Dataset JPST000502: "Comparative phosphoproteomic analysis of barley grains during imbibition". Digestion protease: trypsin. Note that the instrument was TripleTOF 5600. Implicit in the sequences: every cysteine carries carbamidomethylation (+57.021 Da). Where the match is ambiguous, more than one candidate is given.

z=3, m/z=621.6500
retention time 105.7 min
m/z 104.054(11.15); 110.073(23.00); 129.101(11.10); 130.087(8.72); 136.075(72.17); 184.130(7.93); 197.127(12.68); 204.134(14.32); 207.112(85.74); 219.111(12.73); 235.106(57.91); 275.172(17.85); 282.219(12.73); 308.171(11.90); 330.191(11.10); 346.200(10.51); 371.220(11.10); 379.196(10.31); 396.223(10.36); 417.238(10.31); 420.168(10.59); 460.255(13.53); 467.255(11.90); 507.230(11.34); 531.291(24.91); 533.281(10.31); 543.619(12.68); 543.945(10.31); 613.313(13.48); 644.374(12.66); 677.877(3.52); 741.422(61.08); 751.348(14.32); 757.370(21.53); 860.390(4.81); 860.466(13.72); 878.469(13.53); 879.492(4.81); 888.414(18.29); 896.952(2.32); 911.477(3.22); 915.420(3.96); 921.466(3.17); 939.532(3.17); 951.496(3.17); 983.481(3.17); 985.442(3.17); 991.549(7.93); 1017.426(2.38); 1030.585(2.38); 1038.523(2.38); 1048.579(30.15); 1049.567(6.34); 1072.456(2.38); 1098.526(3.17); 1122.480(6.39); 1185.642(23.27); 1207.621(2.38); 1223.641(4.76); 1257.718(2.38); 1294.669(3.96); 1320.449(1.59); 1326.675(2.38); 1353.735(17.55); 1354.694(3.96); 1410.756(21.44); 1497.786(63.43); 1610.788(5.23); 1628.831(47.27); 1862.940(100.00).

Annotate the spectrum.
y2 (204.13), y3 (275.17), y5 (460.26), y6 (531.29), y7 (644.37), y8 (741.42), y8²⁺ (371.22), y9 (878.47), y10 (991.55), y11 (1048.58), y12 (1185.64), y14 (1353.74), y15 (1410.76), y16 (1497.79), y17 (1628.83), b2 (235.11), b10 (985.44), y1-H2O (129.10), y1-NH3 (130.09), a2 (207.11), int. HGI (308.17), int. PLAN (396.22), imm. M (104.05), imm. H (110.07), imm. Y (136.08)

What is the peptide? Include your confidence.
AYMSGPAHGIHPLANAAGK (0.99)

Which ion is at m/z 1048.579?
m/z: 1048.579 | Ion: y11 | Description: the last 11 residues (GIHPLANAAGK), charge 1+